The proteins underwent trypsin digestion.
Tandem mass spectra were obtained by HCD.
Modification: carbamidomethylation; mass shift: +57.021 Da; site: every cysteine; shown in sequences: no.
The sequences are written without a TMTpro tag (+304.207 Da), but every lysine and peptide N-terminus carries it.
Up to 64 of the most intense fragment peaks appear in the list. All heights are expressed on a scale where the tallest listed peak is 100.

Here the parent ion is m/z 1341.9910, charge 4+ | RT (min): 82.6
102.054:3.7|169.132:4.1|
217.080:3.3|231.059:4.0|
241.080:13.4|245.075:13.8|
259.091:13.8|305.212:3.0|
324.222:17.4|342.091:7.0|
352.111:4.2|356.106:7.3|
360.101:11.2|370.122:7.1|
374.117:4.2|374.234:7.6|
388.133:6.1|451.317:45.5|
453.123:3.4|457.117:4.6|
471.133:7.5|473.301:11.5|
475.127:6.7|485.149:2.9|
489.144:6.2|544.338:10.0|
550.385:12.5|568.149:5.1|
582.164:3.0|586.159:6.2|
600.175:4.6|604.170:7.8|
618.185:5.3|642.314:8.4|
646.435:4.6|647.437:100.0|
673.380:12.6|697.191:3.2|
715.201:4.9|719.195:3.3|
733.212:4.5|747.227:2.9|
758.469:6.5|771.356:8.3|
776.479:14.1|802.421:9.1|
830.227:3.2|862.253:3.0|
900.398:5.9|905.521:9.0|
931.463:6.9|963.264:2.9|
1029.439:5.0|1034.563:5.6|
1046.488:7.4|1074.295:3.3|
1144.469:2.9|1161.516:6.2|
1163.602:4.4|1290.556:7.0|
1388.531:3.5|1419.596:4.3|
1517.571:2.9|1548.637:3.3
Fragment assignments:
* 451.317 = y1
* 550.385 = y2
* 647.437 = y3
* 324.222 = y3 2+
* 776.479 = y4
* 905.521 = y5
* 1034.563 = y6
* 1163.602 = y7
* 642.314 = b3
* 771.356 = b4
* 900.398 = b5
* 1029.439 = b6
* 1144.469 = b7
* 1388.531 = b9
* 1517.571 = b10
* 758.469 = y4-H2O
* 473.301 = b2-H3PO4
* 544.338 = b3-H3PO4
* 673.380 = b4-H3PO4
* 802.421 = b5-H3PO4
* 931.463 = b6-H3PO4
* 1046.488 = b7-H3PO4
* 1161.516 = b8-H3PO4
* 1290.556 = b9-H3PO4
* 1419.596 = b10-H3PO4
* 1548.637 = b11-H3PO4
* 217.080 = internal ED-CO
* 231.059 = internal DD
* 241.080 = internal EE-H2O
* 245.075 = internal ED
* 259.091 = internal EE
* 342.091 = internal EDD-H2O
* 356.106 = internal EED-H2O
* 360.101 = internal EDD
* 370.122 = internal EEE-H2O
* 374.117 = internal EED
* 388.133 = internal EEE
* 475.127 = internal DEDD
* 489.144 = internal EEDD
* 102.054 = imm(E)
* 305.212 = whole tag
Peptide: S[Phospho]VAEEEDDEEEDEDDEDEDDEEEDDEDDDEEEEEEEPVK, probable, 90%
Formula: C195[13C]14H305N42[15N]4O116P
Calculated monoisotopic mass: 5363.9470 Da
Mass error: -2.3 ppm
Cleavages seen: 14 of 38
Residues the ladder does not order: S1-A3, D8-E9, E11-E32